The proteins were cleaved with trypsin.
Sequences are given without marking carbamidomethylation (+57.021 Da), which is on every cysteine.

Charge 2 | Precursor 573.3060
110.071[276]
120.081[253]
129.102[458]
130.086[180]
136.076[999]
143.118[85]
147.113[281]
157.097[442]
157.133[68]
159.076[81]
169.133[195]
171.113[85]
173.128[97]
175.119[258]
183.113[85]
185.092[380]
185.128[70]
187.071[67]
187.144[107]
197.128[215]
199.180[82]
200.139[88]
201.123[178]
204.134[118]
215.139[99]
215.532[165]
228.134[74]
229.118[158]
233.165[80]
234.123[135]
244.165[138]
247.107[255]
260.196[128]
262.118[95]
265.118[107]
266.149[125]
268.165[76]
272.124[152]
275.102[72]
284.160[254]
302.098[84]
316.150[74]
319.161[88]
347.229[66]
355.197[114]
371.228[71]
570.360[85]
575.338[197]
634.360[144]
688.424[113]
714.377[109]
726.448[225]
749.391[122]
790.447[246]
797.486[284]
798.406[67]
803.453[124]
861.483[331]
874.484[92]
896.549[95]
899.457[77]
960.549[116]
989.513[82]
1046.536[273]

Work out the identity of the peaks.
y(1) +K 147.11
y(2) +L 260.20
y(5) +SVE 575.34
y(6) +I 688.42
y(7) +D 803.45
y(8) +A 874.48
y(9) +D 989.51
y(10) +G 1046.54
b(2) +VG 157.10
b(3) +D 272.12
y(1)-NH3 130.09
y(3)-H2O 371.23
a(2) 129.10
int. DAD 302.10
int. DIS 316.15

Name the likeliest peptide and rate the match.
VGDADISVELK [secure]

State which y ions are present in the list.
y1, y2, y5, y6, y7, y8, y9 and y10.